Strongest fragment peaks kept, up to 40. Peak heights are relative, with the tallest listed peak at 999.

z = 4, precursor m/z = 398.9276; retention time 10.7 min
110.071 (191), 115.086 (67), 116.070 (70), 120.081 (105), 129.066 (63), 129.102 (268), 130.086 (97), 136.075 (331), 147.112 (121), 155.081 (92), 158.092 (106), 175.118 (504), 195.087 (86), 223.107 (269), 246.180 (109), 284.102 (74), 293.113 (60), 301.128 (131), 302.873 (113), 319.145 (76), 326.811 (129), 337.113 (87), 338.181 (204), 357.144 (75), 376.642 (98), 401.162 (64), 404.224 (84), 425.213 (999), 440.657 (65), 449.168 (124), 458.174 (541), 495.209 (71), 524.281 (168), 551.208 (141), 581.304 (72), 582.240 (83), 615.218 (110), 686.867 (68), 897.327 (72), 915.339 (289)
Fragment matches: 110.07 imm. H; 136.08 imm. Y; 155.08 int PG; 158.09 y1-NH3; 175.12 y1; 195.09 int HG; 301.13 b2; 338.18 y2; 357.14 b6++; 425.21 y3; 449.17 b8-H2O++; 458.17 b8++; 495.21 b4; 524.28 y4; 581.30 y5; 582.24 b5; 897.33 b8-H2O; 915.34 b8
Call: YHGHSMSDPGVSYR
Posterior probability: 0.99
PTMs: none | Molecular formula: C68H97N21O22S | Theoretical neutral mass: 1591.6838 Da | Mass error: -1.6 ppm | Intensity explained: 64% | Bonds covered: 10 of 13 | Protein match: Pyruvate dehydrogenase E1 component subunit alpha, somatic form, mitochondrial (Pdha1, P35486) | Location: 289-302 | Taxon: Mus musculus | Measured neutral mass: 1591.681 Da | Order not fixed by the main ion series: Y1-H2, G3-H4, S7-D8

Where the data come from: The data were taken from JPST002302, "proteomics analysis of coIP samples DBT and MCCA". Sample origin: Mus musculus. Experimental condition: genotype: wild type; treatment: IgG control pull-down. The protease used was trypsin. Instrument = Q Exactive; fragmentation = HCD.